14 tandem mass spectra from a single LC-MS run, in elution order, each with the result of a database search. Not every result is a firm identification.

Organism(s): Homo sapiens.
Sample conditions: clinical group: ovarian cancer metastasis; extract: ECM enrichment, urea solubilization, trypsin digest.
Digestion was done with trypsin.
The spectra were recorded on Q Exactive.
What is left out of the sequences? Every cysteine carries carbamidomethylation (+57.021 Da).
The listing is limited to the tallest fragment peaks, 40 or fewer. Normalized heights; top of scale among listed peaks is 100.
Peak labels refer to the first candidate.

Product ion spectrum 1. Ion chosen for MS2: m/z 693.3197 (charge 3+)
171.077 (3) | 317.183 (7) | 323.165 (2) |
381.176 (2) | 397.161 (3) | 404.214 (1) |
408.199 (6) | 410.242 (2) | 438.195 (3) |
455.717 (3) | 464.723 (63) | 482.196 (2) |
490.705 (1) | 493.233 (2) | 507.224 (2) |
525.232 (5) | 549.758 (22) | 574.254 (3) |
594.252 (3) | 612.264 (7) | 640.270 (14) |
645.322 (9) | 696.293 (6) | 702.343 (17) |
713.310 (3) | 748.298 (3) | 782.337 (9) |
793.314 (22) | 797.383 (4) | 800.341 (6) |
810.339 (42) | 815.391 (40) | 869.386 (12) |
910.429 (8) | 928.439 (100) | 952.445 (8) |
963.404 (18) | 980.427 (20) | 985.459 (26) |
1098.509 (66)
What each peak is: 317.183 y3 +P[+15.9949]GK, 404.214 y4 +S, 645.322 y7 +PSG, 323.165 y7^2, 702.343 y8 +G, 815.391 y9 +P[+15.9949], 408.199 y9^2, 928.439 y10 +P[+15.9949], 464.723 y10^2, 985.459 y11 +G, 493.233 y11^2, 1098.509 y12 +P[+15.9949], 549.758 y12^2, 869.386 y19^2, 797.383 y9-H2O, 910.429 y10-H2O, 455.717 y10-H2O^2, 171.077 P[+15.9949]G internal, 381.176 P[+15.9949]GPP[+15.9949] internal, 525.232 P[+15.9949]GPP[+15.9949]GS internal
Peptide: GLP[+15.9949]GPP[+15.9949]GSNGNP[+15.9949]GP[+15.9949]P[+15.9949]GPSGSP[+15.9949]GK [very low]

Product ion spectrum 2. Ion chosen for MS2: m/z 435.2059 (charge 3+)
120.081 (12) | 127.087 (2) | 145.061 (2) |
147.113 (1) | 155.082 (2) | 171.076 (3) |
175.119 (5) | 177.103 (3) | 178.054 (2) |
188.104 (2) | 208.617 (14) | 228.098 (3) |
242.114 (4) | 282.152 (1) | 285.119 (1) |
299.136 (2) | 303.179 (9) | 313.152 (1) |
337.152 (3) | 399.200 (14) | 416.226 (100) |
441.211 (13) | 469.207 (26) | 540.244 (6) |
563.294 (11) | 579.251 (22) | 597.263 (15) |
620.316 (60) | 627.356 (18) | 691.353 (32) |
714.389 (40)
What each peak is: nothing assigned
Peptide: unidentified

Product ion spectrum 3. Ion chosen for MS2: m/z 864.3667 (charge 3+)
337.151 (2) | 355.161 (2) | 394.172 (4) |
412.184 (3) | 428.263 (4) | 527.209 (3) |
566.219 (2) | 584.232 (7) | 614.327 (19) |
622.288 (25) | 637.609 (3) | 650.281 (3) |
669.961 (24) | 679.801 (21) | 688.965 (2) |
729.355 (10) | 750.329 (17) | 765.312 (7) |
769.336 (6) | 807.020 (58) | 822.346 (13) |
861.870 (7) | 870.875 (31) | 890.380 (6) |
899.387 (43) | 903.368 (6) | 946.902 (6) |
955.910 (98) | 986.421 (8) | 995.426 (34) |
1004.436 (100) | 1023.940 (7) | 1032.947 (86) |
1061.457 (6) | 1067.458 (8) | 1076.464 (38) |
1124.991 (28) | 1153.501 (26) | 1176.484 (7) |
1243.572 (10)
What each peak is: 428.263 y4, 614.327 y6 +GE, 729.355 y7 +D, 1243.572 y12, 622.288 y12^2, 679.801 y13^2 +D, 822.346 y16^2 +P[+15.9949]GD, 870.875 y17^2 +P, 899.387 y18^2 +G, 955.910 y19^2 +P[+15.9949], 1004.436 y20^2 +P, 1032.947 y21^2 +G, 1076.464 y22^2 +S, 1124.991 y23^2 +P, 1153.501 y24^2 +G, 769.336 y24^3, 807.020 y25^3 +P[+15.9949], 527.209 b6, 584.232 b7 +G, 1061.457 b12, 861.870 y17-H2O^2, 890.380 y18-H2O^2, 946.902 y19-H2O^2, 995.426 y20-H2O^2, 1023.940 y21-H2O^2, 1067.458 y22-H2O^2, 566.219 b7-H2O, 355.161 P[+15.9949]GPS internal, 412.184 P[+15.9949]GPSG internal
Peptide: GDP[+15.9949]GPSGPP[+15.9949]GPP[+15.9949]GDDGERGDDGEVGPR [moderate]

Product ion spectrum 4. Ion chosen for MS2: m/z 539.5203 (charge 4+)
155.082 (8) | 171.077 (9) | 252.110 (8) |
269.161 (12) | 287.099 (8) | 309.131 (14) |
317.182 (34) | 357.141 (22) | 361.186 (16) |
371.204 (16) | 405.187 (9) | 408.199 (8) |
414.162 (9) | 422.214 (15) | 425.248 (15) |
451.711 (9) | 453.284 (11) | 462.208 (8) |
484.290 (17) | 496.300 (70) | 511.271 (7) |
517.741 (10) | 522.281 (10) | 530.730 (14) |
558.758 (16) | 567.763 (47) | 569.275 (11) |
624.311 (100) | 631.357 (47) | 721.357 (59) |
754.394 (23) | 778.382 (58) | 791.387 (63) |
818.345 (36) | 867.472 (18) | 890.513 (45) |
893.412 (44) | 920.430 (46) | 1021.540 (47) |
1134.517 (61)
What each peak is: 317.182 y3 +P[+15.9949]GK, 624.311 y6 +P[+15.9949]GH, 721.357 y7 +P, 361.186 y7^2, 778.382 y8 +G, 893.412 y9 +D, 1134.517 y12 +P[+15.9949]GA, 567.763 y12^2, 155.082 b2 +GP, 453.284 b5 +LGK, 890.513 b10, 558.758 y12-H2O^2, 171.077 P[+15.9949]G internal, 357.141 P[+15.9949]GAD internal, 405.187 PP[+15.9949]GH internal, 414.162 P[+15.9949]GADG internal, 569.275 P[+15.9949]GLPGM internal
Peptide: GPLGKP[+15.9949]GLPGMP[+15.9949]GADGPP[+15.9949]GHP[+15.9949]GK [very low]; or GPLGKPGLP[+15.9949]GMP[+15.9949]GADGPP[+15.9949]GHP[+15.9949]GK [very low]

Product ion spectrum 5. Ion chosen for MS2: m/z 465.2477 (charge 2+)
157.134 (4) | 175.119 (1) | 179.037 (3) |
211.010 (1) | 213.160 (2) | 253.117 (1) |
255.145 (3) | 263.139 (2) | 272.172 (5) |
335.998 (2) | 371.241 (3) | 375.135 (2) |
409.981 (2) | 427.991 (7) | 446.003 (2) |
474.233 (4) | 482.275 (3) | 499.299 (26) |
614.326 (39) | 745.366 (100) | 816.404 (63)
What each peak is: 175.119 y1 +R, 272.172 y2 +P, 371.241 y3 +V, 499.299 y4 +Q, 614.326 y5 +D, 745.366 y6 +M, 816.404 y7 +A, 255.145 y2-NH3, 482.275 y4-NH3, 157.134 a2, 375.135 MDQ internal
Peptide: LAMDQVPR [very high]
PTMs: none
Monoisotopic mass: 928.4800 Da
Precursor mass error: +0.9 ppm
Share of listed intensity explained: 91%
Residues whose order the peaks leave open: none

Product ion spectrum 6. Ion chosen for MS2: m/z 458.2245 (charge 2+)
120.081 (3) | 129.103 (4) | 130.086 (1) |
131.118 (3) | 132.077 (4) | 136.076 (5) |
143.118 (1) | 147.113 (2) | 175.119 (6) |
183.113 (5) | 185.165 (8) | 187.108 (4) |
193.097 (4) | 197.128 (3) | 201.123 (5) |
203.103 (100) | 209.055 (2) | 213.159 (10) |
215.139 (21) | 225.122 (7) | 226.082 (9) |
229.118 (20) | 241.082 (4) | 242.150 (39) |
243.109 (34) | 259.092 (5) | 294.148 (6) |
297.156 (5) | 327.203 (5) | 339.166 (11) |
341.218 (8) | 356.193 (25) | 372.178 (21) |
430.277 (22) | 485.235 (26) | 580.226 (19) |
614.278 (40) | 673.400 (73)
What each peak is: 203.103 y2 +PS, 243.109 b2 +NQ, 356.193 b3 +L, 485.235 b4 +E, 614.278 b5 +E, 226.082 b2-NH3, 339.166 b3-NH3, 197.128 VP internal, 201.123 EV-CO internal, 229.118 EV internal, 241.082 EE-H2O internal, 242.150 QL internal, 259.092 EE internal, 372.178 LEE internal
Peptide: NQLEEVPS [very high]
PTMs: none
Monoisotopic mass: 914.4345 Da
Precursor mass error: -0.1 ppm
Share of listed intensity explained: 60%
Residues whose order the peaks leave open: N1-Q2, P7-S8

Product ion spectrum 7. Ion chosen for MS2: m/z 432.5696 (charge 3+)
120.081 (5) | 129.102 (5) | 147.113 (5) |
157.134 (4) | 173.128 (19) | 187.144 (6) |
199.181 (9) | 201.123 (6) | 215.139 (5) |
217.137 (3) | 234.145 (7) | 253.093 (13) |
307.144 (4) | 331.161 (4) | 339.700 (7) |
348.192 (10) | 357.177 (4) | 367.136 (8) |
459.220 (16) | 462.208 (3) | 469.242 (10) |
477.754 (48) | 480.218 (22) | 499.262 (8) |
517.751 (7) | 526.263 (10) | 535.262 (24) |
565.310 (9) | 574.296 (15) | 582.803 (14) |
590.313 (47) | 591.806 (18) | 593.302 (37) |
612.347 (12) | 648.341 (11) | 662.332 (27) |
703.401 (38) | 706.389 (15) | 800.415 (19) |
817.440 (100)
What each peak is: 147.113 y1 +K, 234.145 y2 +S, 348.192 y3 +N, 590.313 y5 +LE, 703.401 y6 +L, 817.440 y7 +N, 477.754 y8^2 +H, 535.262 y9^2 +D, 591.806 y10^2 +L, 593.302 b5, 706.389 b6 +L, 129.102 y1-H2O, 331.161 y3-NH3, 459.220 y4-H2O, 800.415 y7-NH3, 469.242 y8-NH3^2, 526.263 y9-H2O^2, 582.803 y10-H2O^2, 199.181 a2, 565.310 a5, 253.093 DH internal, 357.177 LEN internal, 367.136 DHN internal, 480.218 LDHN internal
Peptide: ILDHNLLENSK [very high]
PTMs: none
Monoisotopic mass: 1294.6881 Da
Precursor mass error: -0.9 ppm
Share of listed intensity explained: 78%
Residues whose order the peaks leave open: L7-E8

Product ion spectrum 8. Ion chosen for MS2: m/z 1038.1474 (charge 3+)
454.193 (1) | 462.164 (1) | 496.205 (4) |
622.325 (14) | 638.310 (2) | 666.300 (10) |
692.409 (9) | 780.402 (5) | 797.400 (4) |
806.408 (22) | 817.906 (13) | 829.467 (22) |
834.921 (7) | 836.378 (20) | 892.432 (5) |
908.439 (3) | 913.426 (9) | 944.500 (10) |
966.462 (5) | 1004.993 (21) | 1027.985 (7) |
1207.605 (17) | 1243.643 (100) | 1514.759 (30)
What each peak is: 692.409 y6, 829.467 y7 +H, 944.500 y8 +D, 1243.643 y11 +P[+15.9949]SV, 622.325 y11^2, 1514.759 y14 +P[+15.9949]GT, 806.408 y15^2 +P, 834.921 y16^2 +G, 908.439 y17^2 +M[+15.9949], 797.400 y15-H2O^2, 1027.985 y20-H2O^2, 454.193 P[+15.9949]GP[+15.9949]P[+15.9949]G internal, 462.164 P[+15.9949]GSM[+15.9949]G internal, 496.205 P[+15.9949]P[+15.9949]GPD internal
Peptide: GFP[+15.9949]GP[+15.9949]P[+15.9949]GPDGLP[+15.9949]GSM[+15.9949]GPP[+15.9949]GTP[+15.9949]SVDHGFLVTR [very low]; or GFP[+15.9949]GPP[+15.9949]GP[+15.9949]DGLP[+15.9949]GSM[+15.9949]GPP[+15.9949]GTP[+15.9949]SVDHGFLVTR [very low]

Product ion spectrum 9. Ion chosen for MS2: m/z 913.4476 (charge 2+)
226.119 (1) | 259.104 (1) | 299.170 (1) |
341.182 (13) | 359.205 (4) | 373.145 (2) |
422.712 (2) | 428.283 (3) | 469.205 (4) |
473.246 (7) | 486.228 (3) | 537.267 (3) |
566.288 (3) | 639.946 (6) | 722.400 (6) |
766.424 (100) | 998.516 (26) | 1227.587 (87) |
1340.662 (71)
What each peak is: 359.205 y3 +PSR, 473.246 y4 +N, 766.424 y7 +PPV, 998.516 y9 +MT, 1227.587 y11 +ND, 1340.662 y12 +L, 259.104 b3 +NSG, 373.145 b4 +N, 486.228 b5 +L, 469.205 b5-NH3
Peptide: NSGNLLNDMTPPVNPSR [very high]
PTMs: none
Monoisotopic mass: 1824.8788 Da
Precursor mass error: +1.0 ppm
Share of listed intensity explained: 89%
Residues whose order the peaks leave open: N1-G3, N7-D8, M9-T10, P11-V13, P15-R17

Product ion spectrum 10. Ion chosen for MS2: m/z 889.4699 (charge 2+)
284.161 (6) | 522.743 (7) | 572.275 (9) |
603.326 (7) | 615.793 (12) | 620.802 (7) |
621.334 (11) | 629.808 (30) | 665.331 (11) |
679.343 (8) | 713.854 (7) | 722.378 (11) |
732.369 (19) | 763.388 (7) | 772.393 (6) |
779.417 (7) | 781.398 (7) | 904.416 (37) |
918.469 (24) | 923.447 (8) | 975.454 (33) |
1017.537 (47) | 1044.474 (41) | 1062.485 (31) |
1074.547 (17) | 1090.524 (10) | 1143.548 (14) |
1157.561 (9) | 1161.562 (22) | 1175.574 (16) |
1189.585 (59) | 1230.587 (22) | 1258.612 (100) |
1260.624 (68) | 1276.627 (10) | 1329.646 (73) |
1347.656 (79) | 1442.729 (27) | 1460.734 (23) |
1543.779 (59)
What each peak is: 621.334 b6, 918.469 b9 +PEA, 1017.537 b10 +V, 1189.585 b12 +GD, 1260.624 b13 +A, 1347.656 b14 +S, 1460.734 b15 +L, 781.398 b16^2 +T, 603.326 b6-H2O, 1329.646 b14-H2O, 665.331 b14-H2O^2, 1442.729 b15-H2O, 1543.779 b16-H2O, 772.393 b16-H2O^2, 284.161 SVP internal
Peptide: VSVPTHPEAVGDASLTVV [very high]
PTMs: none
Monoisotopic mass: 1776.9258 Da
Precursor mass error: -0.3 ppm
Share of listed intensity explained: 51%
Residues whose order the peaks leave open: V1-H6, P7-A9, G11-D12

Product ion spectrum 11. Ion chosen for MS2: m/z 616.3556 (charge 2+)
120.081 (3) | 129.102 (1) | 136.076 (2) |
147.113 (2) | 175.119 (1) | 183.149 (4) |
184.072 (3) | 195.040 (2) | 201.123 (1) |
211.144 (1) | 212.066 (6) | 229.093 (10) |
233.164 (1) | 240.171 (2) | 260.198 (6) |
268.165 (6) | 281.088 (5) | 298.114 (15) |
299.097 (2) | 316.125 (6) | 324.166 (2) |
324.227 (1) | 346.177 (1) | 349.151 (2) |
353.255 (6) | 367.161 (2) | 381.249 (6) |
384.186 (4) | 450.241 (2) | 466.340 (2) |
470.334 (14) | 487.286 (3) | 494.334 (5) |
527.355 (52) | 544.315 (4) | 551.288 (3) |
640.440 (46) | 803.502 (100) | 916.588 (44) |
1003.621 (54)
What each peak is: 147.113 y1 +K, 260.198 y2 +L, 470.334 y4 +PI, 527.355 y5 +G, 640.440 y6 +L, 803.502 y7 +Y, 916.588 y8 +L, 1003.621 y9 +S, 229.093 b2 +NN, 316.125 b3 +S, 129.102 y1-H2O, 212.066 b2-NH3, 298.114 b3-H2O, 299.097 b3-NH3, 183.149 PI-CO internal, 201.123 SL internal, 211.144 PI internal, 268.165 LGP internal, 324.227 PIL internal, 381.249 LGPI internal, 136.076 imm. Y
Peptide: NNSLYLGPILK [very high]
PTMs: none
Monoisotopic mass: 1230.6972 Da
Precursor mass error: -0.5 ppm
Share of listed intensity explained: 87%
Residues whose order the peaks leave open: P8-I9

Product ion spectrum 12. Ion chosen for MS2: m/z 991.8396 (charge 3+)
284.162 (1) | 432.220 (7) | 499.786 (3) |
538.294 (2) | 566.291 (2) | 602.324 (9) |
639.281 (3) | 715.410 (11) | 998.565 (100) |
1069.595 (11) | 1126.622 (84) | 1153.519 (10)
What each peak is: 432.220 y4, 602.324 y6 +GL, 715.410 y7 +L, 998.565 y10 +P[+15.9949]GI, 499.786 y10^2, 1069.595 y11 +A, 1126.622 y12 +G, 1153.519 b14, 639.281 b8-H2O, 284.162 P[+15.9949]GI internal
Peptide: GPSGEAGTAGPP[+15.9949]GTP[+15.9949]GP[+15.9949]QGLLGAP[+15.9949]GILGLP[+15.9949]GSR [very low]

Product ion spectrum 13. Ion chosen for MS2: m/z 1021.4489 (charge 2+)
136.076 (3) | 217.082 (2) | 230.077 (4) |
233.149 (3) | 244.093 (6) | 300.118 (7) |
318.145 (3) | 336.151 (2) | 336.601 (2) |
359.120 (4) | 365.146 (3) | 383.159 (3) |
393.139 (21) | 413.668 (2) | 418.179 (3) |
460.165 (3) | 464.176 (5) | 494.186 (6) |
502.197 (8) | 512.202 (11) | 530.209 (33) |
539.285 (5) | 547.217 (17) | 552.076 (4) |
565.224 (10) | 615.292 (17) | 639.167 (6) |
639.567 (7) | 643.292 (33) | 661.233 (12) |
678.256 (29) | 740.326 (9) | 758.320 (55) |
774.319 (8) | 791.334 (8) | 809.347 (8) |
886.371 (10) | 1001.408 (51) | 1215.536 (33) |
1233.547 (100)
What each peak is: 233.149 y2 +TI, 1233.547 y11, 230.077 b2 +ND, 393.139 b3 +Y, 464.176 b4 +A, 565.224 b5 +T, 809.347 b7 +ML, 1215.536 y11-H2O, 547.217 b5-H2O, 678.256 b6-H2O, 791.334 b7-H2O, 365.146 a3, 217.082 DT internal, 244.093 DQ internal, 300.118 PDS internal, 359.120 DQD internal, 460.165 DQDT internal, 530.209 PDSTE internal, 643.292 PDSTEI internal, 136.076 imm. Y
Peptide: NDYATMLPDSTEIDQDTI [high]
PTMs: none
Monoisotopic mass: 2040.8834 Da
Precursor mass error: -0.1 ppm
Share of listed intensity explained: 60%
Residues whose order the peaks leave open: N1-D2, M6-L7, P8-D16, T17-I18

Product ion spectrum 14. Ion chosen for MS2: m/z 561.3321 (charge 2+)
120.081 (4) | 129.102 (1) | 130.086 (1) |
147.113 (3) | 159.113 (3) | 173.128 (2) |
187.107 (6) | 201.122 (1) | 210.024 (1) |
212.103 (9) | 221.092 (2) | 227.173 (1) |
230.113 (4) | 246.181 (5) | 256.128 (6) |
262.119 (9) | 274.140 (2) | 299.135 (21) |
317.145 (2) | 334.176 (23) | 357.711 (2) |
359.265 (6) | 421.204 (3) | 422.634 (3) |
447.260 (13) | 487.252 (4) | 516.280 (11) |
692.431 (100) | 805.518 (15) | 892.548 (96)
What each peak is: 147.113 y1 +K, 246.181 y2 +V, 359.265 y3 +L, 692.431 y6 +GYL, 805.518 y7 +I, 892.548 y8 +S, 230.113 b2 +[+43.0058]-SV, 317.145 b3 +S, 487.252 b5 +IG, 129.102 y1-H2O, 130.086 y1-NH3, 212.103 b2-H2O, 299.135 b3-H2O, 159.113 VS-CO internal, 173.128 SI-CO internal, 187.107 VS internal, 201.122 SI internal, 221.092 GY internal, 227.173 LL internal, 334.176 IGY internal, 421.204 SIGY internal, 447.260 IGYL internal
Peptide: [+43.0058]-SVSIGYLLVK [high]
PTMs: carbamylation on the N-terminus
Monoisotopic mass: 1120.6492 Da
Precursor mass error: +0.4 ppm
Share of listed intensity explained: 89%
Residues whose order the peaks leave open: S1-V2, Y6-L7